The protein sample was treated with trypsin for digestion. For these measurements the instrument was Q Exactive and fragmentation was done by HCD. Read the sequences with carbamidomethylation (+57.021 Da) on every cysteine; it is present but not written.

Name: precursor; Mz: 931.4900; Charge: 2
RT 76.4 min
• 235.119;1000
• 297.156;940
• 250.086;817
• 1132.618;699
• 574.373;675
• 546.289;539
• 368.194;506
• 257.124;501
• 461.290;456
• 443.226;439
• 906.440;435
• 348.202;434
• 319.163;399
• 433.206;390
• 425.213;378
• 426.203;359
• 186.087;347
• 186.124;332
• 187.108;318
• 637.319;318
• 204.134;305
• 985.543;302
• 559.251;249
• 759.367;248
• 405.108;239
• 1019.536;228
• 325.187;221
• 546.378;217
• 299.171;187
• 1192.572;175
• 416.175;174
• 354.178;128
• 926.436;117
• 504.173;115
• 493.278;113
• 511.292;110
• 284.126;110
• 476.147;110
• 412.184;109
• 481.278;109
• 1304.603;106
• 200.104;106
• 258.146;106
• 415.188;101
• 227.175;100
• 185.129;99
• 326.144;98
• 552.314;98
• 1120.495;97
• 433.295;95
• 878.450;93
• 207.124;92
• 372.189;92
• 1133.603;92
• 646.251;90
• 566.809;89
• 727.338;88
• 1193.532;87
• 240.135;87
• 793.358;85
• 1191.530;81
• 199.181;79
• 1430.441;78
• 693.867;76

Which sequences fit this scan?
LLPHIPADQFPAQALAC
Match confidence: 99%
Other contenders: none

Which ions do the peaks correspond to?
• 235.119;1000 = none
• 297.156;940 = int. PAQ
• 250.086;817 = y2
• 1132.618;699 = b10
• 574.373;675 = b5
• 546.289;539 = none
• 368.194;506 = int. PAQA
• 257.124;501 = none
• 461.290;456 = b4
• 443.226;439 = none
• 906.440;435 = none
• 348.202;434 = int. LPH
• 319.163;399 = none
• 433.206;390 = none
• 425.213;378 = none
• 426.203;359 = none
• 186.087;347 = none
• 186.124;332 = none
• 187.108;318 = none
• 637.319;318 = none
• 204.134;305 = none
• 985.543;302 = b9
• 559.251;249 = int. PADQF
• 759.367;248 = none
• 405.108;239 = none
• 1019.536;228 = none
• 325.187;221 = none
• 546.378;217 = a5
• 299.171;187 = none
• 1192.572;175 = none
• 416.175;174 = none
• 354.178;128 = none
• 926.436;117 = none
• 504.173;115 = none
• 493.278;113 = b9^2
• 511.292;110 = none
• 284.126;110 = int. PAD
• 476.147;110 = none
• 412.184;109 = int. PADQ
• 481.278;109 = int. PAQAL
• 1304.603;106 = none
• 200.104;106 = none
• 258.146;106 = none
• 415.188;101 = none
• 227.175;100 = b2
• 185.129;99 = none
• 326.144;98 = none
• 552.314;98 = int. PAQALA
• 1120.495;97 = y10
• 433.295;95 = a4
• 878.450;93 = none
• 207.124;92 = none
• 372.189;92 = none
• 1133.603;92 = none
• 646.251;90 = none
• 566.809;89 = b10^2
• 727.338;88 = none
• 1193.532;87 = none
• 240.135;87 = none
• 793.358;85 = none
• 1191.530;81 = y11
• 199.181;79 = a2
• 1430.441;78 = none
• 693.867;76 = none